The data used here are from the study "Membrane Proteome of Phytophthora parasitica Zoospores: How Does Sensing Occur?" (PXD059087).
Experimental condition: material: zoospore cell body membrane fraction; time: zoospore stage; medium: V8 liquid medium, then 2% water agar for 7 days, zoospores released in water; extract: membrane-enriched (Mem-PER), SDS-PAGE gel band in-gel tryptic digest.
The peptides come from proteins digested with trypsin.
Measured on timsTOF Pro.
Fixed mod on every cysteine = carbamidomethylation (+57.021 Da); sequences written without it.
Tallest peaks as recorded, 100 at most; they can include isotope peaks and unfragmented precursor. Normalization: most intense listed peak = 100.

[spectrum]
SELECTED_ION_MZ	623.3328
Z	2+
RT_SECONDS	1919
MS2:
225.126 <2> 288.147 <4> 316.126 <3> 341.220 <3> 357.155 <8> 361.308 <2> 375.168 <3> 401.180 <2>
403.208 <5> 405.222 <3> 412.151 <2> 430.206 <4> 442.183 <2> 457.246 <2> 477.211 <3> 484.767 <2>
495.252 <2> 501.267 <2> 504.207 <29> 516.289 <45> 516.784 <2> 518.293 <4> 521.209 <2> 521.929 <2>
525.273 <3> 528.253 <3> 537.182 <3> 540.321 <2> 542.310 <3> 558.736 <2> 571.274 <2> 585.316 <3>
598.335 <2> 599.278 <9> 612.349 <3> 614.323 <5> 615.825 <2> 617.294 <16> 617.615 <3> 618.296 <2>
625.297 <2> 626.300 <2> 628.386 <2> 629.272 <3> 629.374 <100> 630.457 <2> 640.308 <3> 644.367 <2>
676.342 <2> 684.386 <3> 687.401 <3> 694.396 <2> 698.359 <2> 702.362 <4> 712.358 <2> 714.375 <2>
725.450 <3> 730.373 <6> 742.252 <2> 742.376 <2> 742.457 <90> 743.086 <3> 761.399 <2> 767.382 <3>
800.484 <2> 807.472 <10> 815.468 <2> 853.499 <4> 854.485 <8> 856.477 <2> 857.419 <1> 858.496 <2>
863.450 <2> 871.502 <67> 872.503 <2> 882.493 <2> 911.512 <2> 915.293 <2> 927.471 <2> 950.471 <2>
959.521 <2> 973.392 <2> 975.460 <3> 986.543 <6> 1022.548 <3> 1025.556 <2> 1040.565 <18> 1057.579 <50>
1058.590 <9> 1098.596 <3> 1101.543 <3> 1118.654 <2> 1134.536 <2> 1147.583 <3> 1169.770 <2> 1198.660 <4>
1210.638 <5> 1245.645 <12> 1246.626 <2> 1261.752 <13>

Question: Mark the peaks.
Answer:
- y3, 403.208
- y4, 516.289
- y5, 629.374
- y6, 742.457
- y7, 871.502
- y8, 1057.579
- b3, 375.168
- b4, 504.207
- b5, 617.294
- b6, 730.373
- y5-NH3, 612.349
- b3-H2O, 357.155
- b5-H2O, 599.278
- prec-H2O²⁺, 614.323
- internal LLN, 341.220
- b5 13C, 618.296
- y7 13C, 872.503
- y8 13C, 1058.590

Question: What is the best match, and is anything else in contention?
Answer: STWEILLNNR, 99%

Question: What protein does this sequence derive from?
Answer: ABC transporter A family member 1 (AM587_10011142, A0A0W8CC09), residues 887 to 896; number of other genes with the same peptide: 26.

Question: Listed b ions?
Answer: b3, b4, b5 and b6.